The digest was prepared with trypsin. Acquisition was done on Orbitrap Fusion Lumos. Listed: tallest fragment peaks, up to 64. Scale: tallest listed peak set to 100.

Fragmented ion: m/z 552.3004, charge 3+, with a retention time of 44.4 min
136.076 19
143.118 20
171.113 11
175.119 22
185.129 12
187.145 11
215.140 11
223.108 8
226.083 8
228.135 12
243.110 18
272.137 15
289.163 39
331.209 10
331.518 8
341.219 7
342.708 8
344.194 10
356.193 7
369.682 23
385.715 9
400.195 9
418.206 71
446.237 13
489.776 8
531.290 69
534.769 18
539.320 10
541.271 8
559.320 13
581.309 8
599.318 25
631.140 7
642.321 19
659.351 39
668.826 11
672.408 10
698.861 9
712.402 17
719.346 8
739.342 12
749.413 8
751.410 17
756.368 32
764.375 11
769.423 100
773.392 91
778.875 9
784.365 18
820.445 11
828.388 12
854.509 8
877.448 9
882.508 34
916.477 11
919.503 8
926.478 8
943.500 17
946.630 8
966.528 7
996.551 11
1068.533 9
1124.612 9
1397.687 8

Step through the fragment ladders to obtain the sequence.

The precursor at m/z 552.3004, charge 3+, has a neutral mass of 1653.879 Da.

The y-ion series, read from the C-terminus, with a start of 19.018 (water plus a proton):
y1 175.119: +156.101 = R
y2 289.163: +114.044 = N
y3 418.206: +129.043 = E
y4 531.290: +113.084 = L/I
y5 659.351: +128.061 = Q
y6 773.392: +114.041 = N
y8 943.500: +170.108 = a gap that fits A + V, or G + L/I (order open)
How far from the last y ion to MH+? 711.39 = an unread stretch

From a start of one proton (1.007), the b ions read from the N-terminal end:
b(n) 344.194: +343.187 = an unread stretch
b(n) 599.318: +255.124 = an unread stretch
b(n) 712.402: +113.084 = L/I
b(n) 769.423: +57.021 = G
b(n) 882.508: +113.085 = L/I
b(n) 996.551: +114.043 = N
b(n) 1124.612: +128.061 = Q

Putting the steps together: <gap 343.187><gap 255.124>LGLNQLENR. This is not a full sequence. Read L as L or I.

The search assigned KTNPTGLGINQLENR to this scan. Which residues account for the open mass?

The gap of 343.187 is KTN, calculated 343.186.
The gap of 255.124 is PTG, calculated 255.122.
The peptide's calculated mass is 1653.880 Da.

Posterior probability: 0.99
Fragment matches: 143.118 is internal GL-CO, 171.113 is internal GL, 175.119 is y1+, 228.135 is internal IN, 243.110 is internal NQ, 272.137 is y2-NH3+, 289.163 is y2+, 341.219 is internal GLGI, 344.194 is b3+, 356.193 is internal INQ, 400.195 is y3-H2O+, 418.206 is y3+, 489.776 is b10-H2O++, 531.290 is y4+, 539.320 is internal PTGLGI, 581.309 is b6-H2O+, 599.318 is b6+, 642.321 is y5-NH3+, 659.351 is y5+, 712.402 is b7+, 751.410 is b8-H2O+, 756.368 is y6-NH3+, 769.423 is b8+, 773.392 is y6+, 854.509 is a9+, 882.508 is b9+, 926.478 is y8-NH3+, 943.500 is y8+, 996.551 is b10+, 1124.612 is b11+